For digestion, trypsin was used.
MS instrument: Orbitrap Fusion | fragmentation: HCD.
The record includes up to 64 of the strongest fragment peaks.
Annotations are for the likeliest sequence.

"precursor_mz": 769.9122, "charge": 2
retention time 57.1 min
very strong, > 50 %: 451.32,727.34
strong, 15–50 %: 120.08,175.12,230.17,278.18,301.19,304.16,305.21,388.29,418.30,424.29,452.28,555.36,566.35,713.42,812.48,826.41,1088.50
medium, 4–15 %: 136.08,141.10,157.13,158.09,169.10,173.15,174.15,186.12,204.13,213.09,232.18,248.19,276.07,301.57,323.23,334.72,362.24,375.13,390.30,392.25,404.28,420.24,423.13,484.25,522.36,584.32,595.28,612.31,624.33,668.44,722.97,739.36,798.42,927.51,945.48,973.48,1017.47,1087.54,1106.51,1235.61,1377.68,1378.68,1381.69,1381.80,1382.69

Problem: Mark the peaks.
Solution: 451.32 [y1 +K(+304.21)], 566.35 [y2 +D], 713.42 [y3 +F], 812.48 [y4 +V], 927.51 [y5 +D], 1087.54 [y6 +C(+57.02)], 452.28 [b1 +(+304.21)-F], 612.31 [b2 +C(+57.02)], 727.34 [b3 +D], 826.41 [b4 +V], 973.48 [b5 +F], 1088.50 [b6 +D], 424.29 [a1], 584.32 [a2], 798.42 [a4], 945.48 [a5], 276.07 [internal C(+57.02)D], 375.13 [internal C(+57.02)DV], 120.08 [immonium F], 305.21 [tag ion]

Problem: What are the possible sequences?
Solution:
1. (+304.21)-FC(+57.02)DVFDK(+304.21) [confident]

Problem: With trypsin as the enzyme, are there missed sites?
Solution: No, none.

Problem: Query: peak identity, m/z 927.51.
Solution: The peak at m/z 927.51 comes from y5, that is, the last 5 residues (DVFDK), charge 1+.

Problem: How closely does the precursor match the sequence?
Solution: Theoretical m/z = 769.9121, thus error = +0.2 ppm.